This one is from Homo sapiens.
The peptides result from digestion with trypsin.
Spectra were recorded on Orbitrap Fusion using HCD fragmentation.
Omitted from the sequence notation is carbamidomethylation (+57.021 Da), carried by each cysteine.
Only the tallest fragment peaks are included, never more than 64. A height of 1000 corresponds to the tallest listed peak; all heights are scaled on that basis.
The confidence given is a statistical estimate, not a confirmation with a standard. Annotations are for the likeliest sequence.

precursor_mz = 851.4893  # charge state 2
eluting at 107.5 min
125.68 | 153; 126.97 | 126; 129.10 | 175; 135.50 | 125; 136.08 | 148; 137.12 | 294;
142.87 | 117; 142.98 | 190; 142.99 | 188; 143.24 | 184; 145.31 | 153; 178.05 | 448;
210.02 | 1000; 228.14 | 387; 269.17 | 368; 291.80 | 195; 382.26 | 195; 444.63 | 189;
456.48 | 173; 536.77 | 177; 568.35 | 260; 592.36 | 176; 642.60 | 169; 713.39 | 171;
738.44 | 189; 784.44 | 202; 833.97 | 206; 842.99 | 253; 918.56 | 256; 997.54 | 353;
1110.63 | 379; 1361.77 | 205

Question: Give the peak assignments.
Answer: 137.12 -> y1-H2O, 228.14 -> b2, 269.17 -> y2, 382.26 -> y3, 592.36 -> b5, 784.44 -> y7, 842.99 -> precursor-NH3++, 918.56 -> b8, 997.54 -> y9, 1110.63 -> y10, 1361.77 -> y12

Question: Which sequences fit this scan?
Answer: INLDK[Label:13C(6)15N(2)]LNVTDSVINK[Label:13C(6)15N(2)] (99%)